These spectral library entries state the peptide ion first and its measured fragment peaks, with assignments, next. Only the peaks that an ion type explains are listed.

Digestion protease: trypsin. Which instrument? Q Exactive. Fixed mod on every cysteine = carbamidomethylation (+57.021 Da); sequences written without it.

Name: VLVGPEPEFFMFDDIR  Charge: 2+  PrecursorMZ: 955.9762
(155.08 1604) (int GP)
(175.12 1520) (y(1))
(185.16 3713) (a(2))
(199.11 1941) (int PE-CO)
(201.12 666) (int DI-CO)
(213.16 5298) (b(2))
(227.10 3838) (int PE)
(229.12 790) (int DI)
(284.12 2197) (int GPE)
(288.20 6323) (y(2))
(369.25 505) (b(4))
(374.17 858) (int PEF)
(383.19 920) (int VGPE)
(403.23 1104) (y(3))
(521.24 463) (int PEFF)
(658.80 1675) (y(10)++)
(665.32 1096) (y(5))
(796.36 1909) (y(6))
(943.42 2258) (y(7))
(1090.49 2314) (y(8))
(1219.55 843) (y(9))
(1316.59 10000) (y(10))
(1445.64 691) (y(11))
(1446.63 782) (y(11) 13C)
(1542.68 2310) (y(12))
(1543.68 2419) (y(12) 13C)
(1599.70 3472) (y(13))
Probability correct: 0.90

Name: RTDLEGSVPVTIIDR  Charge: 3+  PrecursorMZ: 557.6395
(169.13 4773) (int VP-CO)
(173.13 609) (int VT-CO)
(175.12 3467) (y(1))
(187.14 957) (int TI-CO)
(197.13 2749) (int VP)
(199.18 1594) (int II-CO)
(201.12 763) (int VT)
(215.14 923) (int TI)
(227.17 445) (int II)
(280.16 591) (int PVT-H2O)
(290.14 404) (y(2))
(298.17 1256) (int PVT)
(373.18 1581) (b(3))
(386.20 424) (y(3)-NH3)
(398.24 613) (y(7)-H2O++)
(403.23 1256) (y(3))
(407.24 1296) (y(7)++)
(411.26 471) (int PVTI)
(486.26 2051) (b(4))
(516.31 1532) (y(4))
(615.30 1443) (b(5))
(617.36 8735) (y(5))
(672.32 1855) (b(6))
(716.43 2600) (y(6))
(731.36 1416) (a(7))
(741.35 5640) (b(7)-H2O)
(759.36 5645) (b(7))
(813.48 10000) (y(7))
(830.43 5337) (a(8))
(840.41 521) (b(8)-H2O)
(858.42 3767) (b(8))
Probability correct: 0.99